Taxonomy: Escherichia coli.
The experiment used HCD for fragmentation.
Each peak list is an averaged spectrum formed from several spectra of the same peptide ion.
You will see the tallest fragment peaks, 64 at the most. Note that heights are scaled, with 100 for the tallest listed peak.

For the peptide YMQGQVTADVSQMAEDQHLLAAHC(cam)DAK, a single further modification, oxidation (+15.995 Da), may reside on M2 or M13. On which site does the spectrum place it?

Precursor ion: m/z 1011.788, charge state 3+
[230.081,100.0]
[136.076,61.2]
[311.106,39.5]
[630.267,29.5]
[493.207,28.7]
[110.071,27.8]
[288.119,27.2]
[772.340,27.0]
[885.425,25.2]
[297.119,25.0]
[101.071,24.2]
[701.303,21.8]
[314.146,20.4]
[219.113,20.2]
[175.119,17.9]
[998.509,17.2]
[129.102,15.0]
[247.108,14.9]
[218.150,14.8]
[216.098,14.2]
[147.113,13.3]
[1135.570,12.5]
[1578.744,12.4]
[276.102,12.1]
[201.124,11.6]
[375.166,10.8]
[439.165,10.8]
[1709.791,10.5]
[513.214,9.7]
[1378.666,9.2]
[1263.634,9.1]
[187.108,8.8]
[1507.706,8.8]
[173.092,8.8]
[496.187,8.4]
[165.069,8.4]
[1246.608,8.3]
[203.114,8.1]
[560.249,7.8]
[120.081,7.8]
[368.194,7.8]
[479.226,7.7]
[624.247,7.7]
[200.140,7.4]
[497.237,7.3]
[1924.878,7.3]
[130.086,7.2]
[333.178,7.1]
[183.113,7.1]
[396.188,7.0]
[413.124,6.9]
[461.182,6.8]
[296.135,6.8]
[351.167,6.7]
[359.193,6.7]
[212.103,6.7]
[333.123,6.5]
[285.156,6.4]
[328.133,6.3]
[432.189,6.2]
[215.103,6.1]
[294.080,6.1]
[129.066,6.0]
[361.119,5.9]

It is on M2, making the peptide YM(ox)QGQVTADVSQMAEDQHLLAAHC(cam)DAK. Take b2 at 311.106, b3 at 439.165 and y15 at 1709.791: this evidence fits M2 and not M13.

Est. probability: 99%
Marked peaks: 101.071: Q immonium; 110.071: H immonium; 129.102: y1-18; 130.086: y1-17; 136.076: Y immonium; 147.113: y1; 173.092: internal TA; 187.108: internal VS; 200.140: y2-18; 201.124: y2-17; 215.103: internal DV; 216.098: internal SQ; 218.150: y2; 247.108: y4(2+); 276.102: internal M(ox)Q; 285.156: internal GQV; 288.119: internal TAD; 311.106: b2; 314.146: internal QGQ; 333.123: internal M(ox)QG; 333.178: y3; 375.166: b3-64; 413.124: internal HC(cam)D; 432.189: b4-64; 439.165: b3; 461.182: internal M(ox)QGQ; 493.207: y4; 496.187: b4; 560.249: b5-64; 624.247: b5; 630.267: y5; 701.303: y6; 772.340: y7; 885.425: y8; 998.509: y9; 1135.570: y10; 1246.608: y11-17; 1263.634: y11; 1378.666: y12; 1507.706: y13; 1578.744: y14; 1709.791: y15; 1924.878: y17